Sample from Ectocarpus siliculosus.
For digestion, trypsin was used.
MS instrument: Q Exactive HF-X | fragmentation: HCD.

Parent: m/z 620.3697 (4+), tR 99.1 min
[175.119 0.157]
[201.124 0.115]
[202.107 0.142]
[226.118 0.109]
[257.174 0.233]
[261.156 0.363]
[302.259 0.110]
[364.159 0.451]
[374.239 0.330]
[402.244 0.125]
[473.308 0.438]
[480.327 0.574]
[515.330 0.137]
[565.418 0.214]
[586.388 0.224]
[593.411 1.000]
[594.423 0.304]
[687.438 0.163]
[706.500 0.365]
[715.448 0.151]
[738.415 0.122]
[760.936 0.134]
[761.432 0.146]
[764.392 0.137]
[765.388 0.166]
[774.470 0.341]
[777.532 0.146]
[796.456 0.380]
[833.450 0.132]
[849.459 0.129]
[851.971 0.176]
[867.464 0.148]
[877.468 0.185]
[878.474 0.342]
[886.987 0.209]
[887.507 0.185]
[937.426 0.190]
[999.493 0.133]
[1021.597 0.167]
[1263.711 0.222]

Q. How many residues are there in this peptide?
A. Residue count: 22.

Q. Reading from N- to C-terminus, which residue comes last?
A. The residue is lysine (K).

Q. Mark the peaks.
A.
ion	m/z
y2+	261.156
y3+	374.239
y4+	473.308
y5+	586.388
y6+	687.438
y7+	774.470
y16++	886.987
b4+	480.327
b5+	593.411
b6+	706.500
b7+	777.532
b9+	1021.597
b11+	1263.711
b13++	760.936
b14++	796.456
y16-NH3++	878.474
b3-H2O++	175.119
b16-H2O++	887.507
a5+	565.418
internal LS	201.124
b13++ isotope	761.432

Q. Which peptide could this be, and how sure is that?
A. RPLLIIAEDIEKEALSTLVLNK
Posterior probability: 99%

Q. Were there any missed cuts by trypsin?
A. No cut occurred after K12, so the count is 1.

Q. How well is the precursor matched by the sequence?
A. That is an error of +1.1 ppm, since the calculated m/z is 620.3690.

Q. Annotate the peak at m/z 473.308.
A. At m/z 473.308 the ion is y4+, which denotes the last 4 residues (VLNK), charge 1+.